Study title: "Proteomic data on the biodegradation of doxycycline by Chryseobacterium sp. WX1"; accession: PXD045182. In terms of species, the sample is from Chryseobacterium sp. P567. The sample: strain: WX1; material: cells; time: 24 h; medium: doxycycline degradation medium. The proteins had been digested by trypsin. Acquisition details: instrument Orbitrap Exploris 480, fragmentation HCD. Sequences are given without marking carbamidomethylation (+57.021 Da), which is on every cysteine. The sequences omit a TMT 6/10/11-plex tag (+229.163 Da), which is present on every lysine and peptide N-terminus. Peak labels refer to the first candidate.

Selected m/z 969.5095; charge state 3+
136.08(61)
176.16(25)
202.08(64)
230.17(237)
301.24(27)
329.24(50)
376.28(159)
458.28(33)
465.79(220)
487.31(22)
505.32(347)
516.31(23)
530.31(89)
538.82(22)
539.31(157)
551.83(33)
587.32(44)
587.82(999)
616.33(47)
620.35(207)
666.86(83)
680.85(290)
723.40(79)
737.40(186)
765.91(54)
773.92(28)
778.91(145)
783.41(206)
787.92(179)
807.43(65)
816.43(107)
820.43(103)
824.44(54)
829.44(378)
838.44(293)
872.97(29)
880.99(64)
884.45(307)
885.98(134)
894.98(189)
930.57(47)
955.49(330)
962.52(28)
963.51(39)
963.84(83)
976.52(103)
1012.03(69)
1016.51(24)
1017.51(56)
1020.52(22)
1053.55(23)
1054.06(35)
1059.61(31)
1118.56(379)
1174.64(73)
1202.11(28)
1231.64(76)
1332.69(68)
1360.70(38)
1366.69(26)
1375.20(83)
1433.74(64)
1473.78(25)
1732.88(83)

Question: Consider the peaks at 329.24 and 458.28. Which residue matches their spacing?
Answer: The separation is 129.04, consistent with glutamate (E) at residue mass 129.04.

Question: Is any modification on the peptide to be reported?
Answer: Yes. Mods: deamidation on N6.

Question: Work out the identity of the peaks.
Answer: 376.28: y1 +K, 505.32: y2 +E, 620.35: y3 +D, 783.41: y4 +Y, 884.45: y5 +T, 955.49: y6 +A, 1118.56: y7 +Y, 1332.69: y9 +TI, 1433.74: y10 +T, 773.92: y11^2+ +I, 1732.88: y13 +GE, 329.24: b1 +V, 458.28: b2 +E, 930.57: b4 +KD, 465.79: b4^2+, 1059.61: b5 +E, 530.31: b5^2+, 1174.64: b6 +N[Deamidated], 587.82: b6^2+, 616.33: b7^2+ +G, 1360.70: b8 +E, 680.85: b8^2+, 1473.78: b9 +I, 737.40: b9^2+, 787.92: b10^2+ +T, 838.44: b11^2+ +T, 894.98: b12^2+ +I, 976.52: b13^2+ +Y, 1012.03: b14^2+ +A, 487.31: y2-H2O, 778.91: b10-H2O^2+, 829.44: b11-H2O^2+, 885.98: b12-H2O^2+, 1053.55: b15-H2O^2+, 301.24: a1, 963.51: p-H2O^3+, 963.84: p-NH3^3+, 136.08: Y immonium, 230.17: cleaved tag, 1054.06: b15-H2O^2+ iso1

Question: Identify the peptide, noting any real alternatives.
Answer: {"VEKDEN[Deamidated]GEITTIYATYDEK": 0.99}

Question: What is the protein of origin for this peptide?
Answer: Glutamine--tRNA ligase (EG352_09325, A0AAD0YVZ2, Chryseobacterium indologenes), residues 425 to 443; the same sequence is also encoded elsewhere (other genes: 2).

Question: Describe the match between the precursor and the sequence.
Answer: The deviation from the calculated m/z of 969.5090 is +0.5 ppm.